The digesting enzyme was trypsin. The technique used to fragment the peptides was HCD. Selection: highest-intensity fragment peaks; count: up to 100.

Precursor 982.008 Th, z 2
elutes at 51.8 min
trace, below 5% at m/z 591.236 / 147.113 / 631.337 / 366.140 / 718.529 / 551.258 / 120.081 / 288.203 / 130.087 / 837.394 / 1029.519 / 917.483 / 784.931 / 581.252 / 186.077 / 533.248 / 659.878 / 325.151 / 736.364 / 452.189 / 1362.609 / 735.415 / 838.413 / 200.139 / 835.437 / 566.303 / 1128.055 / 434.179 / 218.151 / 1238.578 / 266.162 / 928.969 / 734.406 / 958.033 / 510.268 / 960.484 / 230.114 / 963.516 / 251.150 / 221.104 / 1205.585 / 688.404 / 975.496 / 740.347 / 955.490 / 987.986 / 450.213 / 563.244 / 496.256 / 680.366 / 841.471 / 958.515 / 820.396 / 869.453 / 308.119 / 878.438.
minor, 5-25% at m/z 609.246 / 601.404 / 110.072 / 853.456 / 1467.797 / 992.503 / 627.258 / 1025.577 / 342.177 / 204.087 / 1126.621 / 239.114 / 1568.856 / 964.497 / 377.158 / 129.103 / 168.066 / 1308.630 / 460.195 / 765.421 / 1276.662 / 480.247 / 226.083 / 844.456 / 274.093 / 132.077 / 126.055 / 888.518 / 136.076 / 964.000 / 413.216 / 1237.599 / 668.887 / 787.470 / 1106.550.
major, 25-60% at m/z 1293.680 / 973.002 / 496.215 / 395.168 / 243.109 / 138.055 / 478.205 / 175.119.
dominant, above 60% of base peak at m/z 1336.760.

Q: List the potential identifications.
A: EQHTMPLTHTADITVLR, 0.99

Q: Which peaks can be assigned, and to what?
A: 110.072 -> Imm-H, 175.119 -> y1, 221.104 -> internal HT-H2O, 230.114 -> a2, 239.114 -> internal HT, 288.203 -> y2, 377.158 -> b3-H2O, 395.168 -> b3, 478.205 -> b4-H2O, 496.215 -> b4, 601.404 -> y5, 609.246 -> b5-H2O, 627.258 -> b5, 659.878 -> y12-H2O++, 668.887 -> y12++, 734.406 -> y13++, 784.931 -> y14++, 787.470 -> y7, 837.394 -> b7, 838.413 -> b15++, 844.456 -> y15-H2O++, 853.456 -> y15++, 888.518 -> y8, 917.483 -> y16++, 973.002 -> parent-H2O++, 1025.577 -> y9, 1126.621 -> y10, 1336.760 -> y12, 1362.609 -> b12, 1467.797 -> y13, 1568.856 -> y14

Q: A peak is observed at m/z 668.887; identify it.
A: m/z 668.887 is labelled y12++, which refers to the last 12 residues (PLTHTADITVLR), charge 2+.

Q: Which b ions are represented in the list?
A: b3, b4, b5, b7, b12 and b15.

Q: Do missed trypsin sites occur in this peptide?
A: The peptide contains none.